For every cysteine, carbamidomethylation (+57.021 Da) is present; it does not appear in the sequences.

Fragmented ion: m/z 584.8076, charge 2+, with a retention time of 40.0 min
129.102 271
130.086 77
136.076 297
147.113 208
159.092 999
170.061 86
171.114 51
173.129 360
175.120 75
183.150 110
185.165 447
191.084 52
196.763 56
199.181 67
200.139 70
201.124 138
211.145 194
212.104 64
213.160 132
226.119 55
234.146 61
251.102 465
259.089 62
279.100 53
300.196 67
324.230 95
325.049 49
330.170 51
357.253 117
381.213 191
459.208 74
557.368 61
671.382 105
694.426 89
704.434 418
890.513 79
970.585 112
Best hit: DYWPLIFSK
Confidence in the match: 99%
Mods: none; Formula: C59H81N11O14; Monoisotopic mass: 1167.5964 Da; Error: +3.6 ppm; Share of listed intensity explained: 59%; Bond coverage: 5 of 8; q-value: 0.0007; Precursor neutral mass: 1167.601 Da
What each peak is: 147.113 (y_1), 234.146 (y_2), 381.213 (y_3), 704.434 (y_6), 890.513 (y_7), 279.100 (b_2), 129.102 (y_1-H2O), 130.086 (y_1-NH3), 251.102 (a_2), 183.150 (internal PL-CO), 211.145 (internal PL), 324.230 (internal PLI), 136.076 (Y immonium), 159.092 (W immonium)

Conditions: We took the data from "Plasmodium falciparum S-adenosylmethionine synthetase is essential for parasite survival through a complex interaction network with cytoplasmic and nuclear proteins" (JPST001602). The sample: organism: Plasmodium falciparum; strain: NF54; extract: streptavidin pull-down of biotinylated proteins; method: nanoLC-MS/MS Orbitrap Exploris 480 DDA positive mode. The digest was prepared with trypsin. Fragmentation mode: HCD.